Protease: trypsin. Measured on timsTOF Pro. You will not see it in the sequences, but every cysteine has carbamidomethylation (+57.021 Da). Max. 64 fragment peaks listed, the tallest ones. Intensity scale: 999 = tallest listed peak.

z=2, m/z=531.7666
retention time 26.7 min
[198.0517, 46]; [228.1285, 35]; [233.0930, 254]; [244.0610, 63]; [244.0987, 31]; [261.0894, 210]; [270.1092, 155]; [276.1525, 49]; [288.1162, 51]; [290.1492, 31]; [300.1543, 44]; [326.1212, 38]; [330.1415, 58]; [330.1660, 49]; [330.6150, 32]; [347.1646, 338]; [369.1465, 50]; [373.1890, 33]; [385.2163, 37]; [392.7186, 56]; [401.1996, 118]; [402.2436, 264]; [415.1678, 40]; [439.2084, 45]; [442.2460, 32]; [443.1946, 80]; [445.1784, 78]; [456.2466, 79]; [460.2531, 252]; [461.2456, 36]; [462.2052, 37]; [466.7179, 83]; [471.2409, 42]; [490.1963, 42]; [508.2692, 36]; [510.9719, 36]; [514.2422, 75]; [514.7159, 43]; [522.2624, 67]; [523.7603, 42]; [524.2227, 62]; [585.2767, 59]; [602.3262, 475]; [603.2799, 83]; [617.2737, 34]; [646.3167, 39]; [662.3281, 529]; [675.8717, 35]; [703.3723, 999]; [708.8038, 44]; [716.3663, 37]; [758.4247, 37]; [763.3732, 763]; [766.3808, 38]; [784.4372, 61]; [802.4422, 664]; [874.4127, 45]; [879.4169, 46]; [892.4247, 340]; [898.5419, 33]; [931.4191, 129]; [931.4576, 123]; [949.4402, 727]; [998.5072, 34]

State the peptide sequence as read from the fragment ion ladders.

The neutral mass of the precursor (m/z 531.7666, 2+) is 1061.519 Da.

y series, C-terminal residue first, counted from water plus a proton (19.018):
y2 290.1492: +271.1314 = perhaps D + R (order unknown)
y3 347.1646: +57.0154 = G
y4 460.2531: +113.0885 = L/I
y6 662.3281: +202.0750 = perhaps A + M, or D + S (order unknown)
y7 763.3732: +101.0451 = T
y8 892.4247: +129.0515 = E
y9 949.4402: +57.0155 = G
Last y ion to whole peptide (MH+): 113.09 = L/I

Here is the b series, read from the N-terminus and starting from a proton (1.007):
b ion 300.1543: +299.1470 = perhaps L/I + W (order unknown)
b ion 401.1996: +101.0453 = T
b ion 603.2799: +202.0803 = perhaps A + M, or T + T (order unknown)
b ion 716.3663: +113.0864 = L/I
Spacing between the final b ion and MH+ minus water: 328.15 = an open gap

Partial sequence: LGET<202.0803>LG<271.1314>. Any L could be I.

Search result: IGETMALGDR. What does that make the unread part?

202.0803 Da is MA, whose residues add up to 202.078.
271.1314 Da is DR, whose residues add up to 271.128.
Whole peptide: calculated 1061.518 Da, measured 1061.519.

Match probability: 0.99
Assignments:
233.0930: int TM
270.1092: int GET-H2O
288.1162: int GET
290.1492: y2
300.1543: b3
330.1415: y3-NH3
347.1646: y3
373.1890: y7-H2O²⁺
401.1996: b4
442.2460: y4-H2O
460.2531: y4
466.7179: y9-NH3²⁺
514.2422: b5-H2O
585.2767: b6-H2O
603.2799: b6
662.3281: y6
716.3663: b7
763.3732: y7
874.4127: y8-H2O
892.4247: y8
931.4191: y9-H2O
949.4402: y9